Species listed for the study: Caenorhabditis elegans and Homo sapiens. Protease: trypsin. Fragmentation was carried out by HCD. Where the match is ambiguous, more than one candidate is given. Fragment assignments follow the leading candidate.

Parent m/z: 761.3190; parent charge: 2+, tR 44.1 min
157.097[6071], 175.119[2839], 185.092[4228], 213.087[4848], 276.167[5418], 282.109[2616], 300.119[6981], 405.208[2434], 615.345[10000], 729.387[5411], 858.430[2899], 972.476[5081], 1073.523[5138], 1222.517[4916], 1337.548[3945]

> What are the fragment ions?
y1 at 175.119, y2 at 276.167, y3 at 405.208, y5 at 615.345, y6 at 729.387, y7 at 858.430, y8 at 972.476, y9 at 1073.523, y10 at 1222.517, y11 at 1337.548, b2 at 185.092, b3 at 300.119, b3-H2O at 282.109, a2 at 157.097, PD internal at 213.087

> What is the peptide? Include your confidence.
SPDC(+45.99)TNENPLETR
Estimated probability: 99%
Other candidates: n/a

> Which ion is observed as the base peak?
The peak at m/z 615.345 is assigned to y5, which represents the last 5 residues (PLETR), charge 1+.

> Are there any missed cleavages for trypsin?
Zero.